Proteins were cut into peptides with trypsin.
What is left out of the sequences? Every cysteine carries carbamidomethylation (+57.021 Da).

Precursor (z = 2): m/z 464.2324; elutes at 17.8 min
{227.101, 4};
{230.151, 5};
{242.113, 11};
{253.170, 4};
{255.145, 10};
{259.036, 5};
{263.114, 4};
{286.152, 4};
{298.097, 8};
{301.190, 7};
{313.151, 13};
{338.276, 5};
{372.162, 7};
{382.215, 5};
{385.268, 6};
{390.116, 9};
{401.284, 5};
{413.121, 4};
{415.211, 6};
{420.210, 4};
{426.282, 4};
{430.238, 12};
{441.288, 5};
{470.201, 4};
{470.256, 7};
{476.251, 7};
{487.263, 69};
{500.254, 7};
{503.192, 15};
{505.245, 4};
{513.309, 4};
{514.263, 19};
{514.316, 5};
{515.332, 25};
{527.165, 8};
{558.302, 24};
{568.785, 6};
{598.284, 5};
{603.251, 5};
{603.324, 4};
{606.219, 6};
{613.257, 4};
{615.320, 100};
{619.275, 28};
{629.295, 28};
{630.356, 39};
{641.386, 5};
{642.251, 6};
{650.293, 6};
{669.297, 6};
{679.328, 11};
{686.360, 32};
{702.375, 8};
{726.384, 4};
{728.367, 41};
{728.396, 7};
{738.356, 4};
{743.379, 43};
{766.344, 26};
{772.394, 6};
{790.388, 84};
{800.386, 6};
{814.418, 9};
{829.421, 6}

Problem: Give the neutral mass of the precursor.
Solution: The expression (m/z − 1.00728) × 2 evaluates to 926.450 Da.

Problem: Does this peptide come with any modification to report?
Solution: The answer is yes: acetylation on the N-terminus.

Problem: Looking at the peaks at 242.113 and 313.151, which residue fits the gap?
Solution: The residue mass of alanine (A) is 71.037, which matches the gap of 71.038.

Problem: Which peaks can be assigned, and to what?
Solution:
* 430.238 = y4
* 487.263 = y5 +G
* 558.302 = y6 +A
* 615.320 = y7 +G
* 686.360 = y8 +A
* 743.379 = y9 +G
* 814.418 = y10 +A
* 242.113 = b3 +[Acetyl]-AAG
* 313.151 = b4 +A
* 255.145 = y2-NH3

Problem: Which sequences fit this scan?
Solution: {"[Acetyl]-AAGAGAGSAPR": 0.99}